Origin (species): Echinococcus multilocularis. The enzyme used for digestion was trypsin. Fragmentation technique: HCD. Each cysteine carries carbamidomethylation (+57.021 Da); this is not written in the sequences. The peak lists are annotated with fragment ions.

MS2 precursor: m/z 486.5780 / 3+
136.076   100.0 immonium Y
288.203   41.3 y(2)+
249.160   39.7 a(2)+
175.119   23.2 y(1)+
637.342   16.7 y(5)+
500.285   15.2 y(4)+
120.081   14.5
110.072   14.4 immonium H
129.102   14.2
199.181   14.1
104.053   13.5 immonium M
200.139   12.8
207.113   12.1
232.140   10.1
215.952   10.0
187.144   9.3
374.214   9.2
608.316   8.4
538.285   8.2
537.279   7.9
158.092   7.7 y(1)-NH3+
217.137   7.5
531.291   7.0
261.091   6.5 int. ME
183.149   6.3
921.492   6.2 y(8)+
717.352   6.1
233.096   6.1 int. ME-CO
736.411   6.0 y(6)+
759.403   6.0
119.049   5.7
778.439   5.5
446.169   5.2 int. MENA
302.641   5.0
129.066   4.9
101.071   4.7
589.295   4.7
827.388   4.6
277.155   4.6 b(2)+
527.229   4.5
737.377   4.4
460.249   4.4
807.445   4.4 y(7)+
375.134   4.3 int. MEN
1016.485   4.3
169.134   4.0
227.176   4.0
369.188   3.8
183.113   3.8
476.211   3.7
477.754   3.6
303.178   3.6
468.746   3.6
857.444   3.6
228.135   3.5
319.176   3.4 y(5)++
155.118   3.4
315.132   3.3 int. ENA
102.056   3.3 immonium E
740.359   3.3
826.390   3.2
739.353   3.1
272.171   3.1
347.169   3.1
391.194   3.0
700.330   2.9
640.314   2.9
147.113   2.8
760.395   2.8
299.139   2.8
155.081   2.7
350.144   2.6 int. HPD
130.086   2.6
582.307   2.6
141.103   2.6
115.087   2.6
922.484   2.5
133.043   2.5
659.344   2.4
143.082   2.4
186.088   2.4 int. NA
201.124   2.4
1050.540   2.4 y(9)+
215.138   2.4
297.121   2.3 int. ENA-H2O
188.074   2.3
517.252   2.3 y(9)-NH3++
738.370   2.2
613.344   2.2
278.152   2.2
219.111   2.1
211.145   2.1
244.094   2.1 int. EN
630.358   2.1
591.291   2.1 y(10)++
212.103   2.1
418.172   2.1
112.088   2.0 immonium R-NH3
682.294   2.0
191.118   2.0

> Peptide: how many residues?
The peptide has 12 residues.

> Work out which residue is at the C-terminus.
The residue is arginine (R).

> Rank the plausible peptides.
YIMENAVHPDLR
Confidence: 99%

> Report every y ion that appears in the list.
y1, y2, y4, y5, y6, y7, y8, y9 and y10.

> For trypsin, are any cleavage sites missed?
No missed cleavages.

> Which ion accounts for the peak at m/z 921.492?
The peak at m/z 921.492 belongs to y(8)+, i.e. the last 8 residues (NAVHPDLR), charge 1+.